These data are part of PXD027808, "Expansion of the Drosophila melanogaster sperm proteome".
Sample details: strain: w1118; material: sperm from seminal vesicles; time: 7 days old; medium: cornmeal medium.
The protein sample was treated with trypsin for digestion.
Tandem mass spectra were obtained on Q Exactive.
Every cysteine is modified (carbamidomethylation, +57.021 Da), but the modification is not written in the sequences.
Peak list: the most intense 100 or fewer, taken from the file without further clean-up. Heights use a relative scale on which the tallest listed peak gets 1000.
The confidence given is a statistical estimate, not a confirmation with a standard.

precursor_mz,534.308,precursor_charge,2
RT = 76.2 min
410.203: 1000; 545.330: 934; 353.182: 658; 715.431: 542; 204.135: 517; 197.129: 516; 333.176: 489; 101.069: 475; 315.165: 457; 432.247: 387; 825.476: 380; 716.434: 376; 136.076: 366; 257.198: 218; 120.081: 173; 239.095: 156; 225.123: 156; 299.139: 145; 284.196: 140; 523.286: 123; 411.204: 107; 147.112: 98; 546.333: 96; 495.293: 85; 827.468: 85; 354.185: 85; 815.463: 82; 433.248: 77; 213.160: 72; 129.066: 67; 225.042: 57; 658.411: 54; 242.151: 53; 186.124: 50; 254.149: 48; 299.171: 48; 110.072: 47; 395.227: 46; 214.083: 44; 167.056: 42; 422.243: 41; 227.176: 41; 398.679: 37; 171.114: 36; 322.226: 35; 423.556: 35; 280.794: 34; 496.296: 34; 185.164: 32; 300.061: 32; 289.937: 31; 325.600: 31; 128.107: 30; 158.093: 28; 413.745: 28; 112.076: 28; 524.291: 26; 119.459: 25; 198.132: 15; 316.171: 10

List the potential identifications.
(pyro)-QIQGILVEGK
How sure: confident

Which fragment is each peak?
* 147.11 = y1
* 204.14 = y2
* 333.18 = y3
* 432.25 = y4
* 545.33 = y5
* 658.41 = y6
* 715.43 = y7
* 225.12 = b2
* 353.18 = b3
* 410.20 = b4
* 523.29 = b5
* 186.12 = y2-H2O
* 315.17 = y3-H2O
* 825.48 = y8-H2O
* 197.13 = a2
* 495.29 = a5
* 171.11 = internal GI
* 185.16 = internal LV-CO
* 213.16 = internal LV
* 227.18 = internal IL
* 242.15 = internal IQ
* 284.20 = internal GIL
* 299.17 = internal IQG
* 101.07 = immonium Q
* 198.13 = a2 13C
* 316.17 = y3-H2O 13C
* 354.19 = b3 13C
* 411.20 = b4 13C
* 433.25 = y4 13C
* 496.30 = a5 13C
* 524.29 = b5 13C
* 546.33 = y5 13C
* 716.43 = y7 13C

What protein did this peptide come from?
Male fertility factor kl3 (kl-3, A8Y5B7), residues 279 to 288.

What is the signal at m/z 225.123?
That peak, m/z 225.123, is b2: the first 2 residues (QI), charge 1+.

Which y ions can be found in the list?
y1, y2, y3, y4, y5, y6 and y7.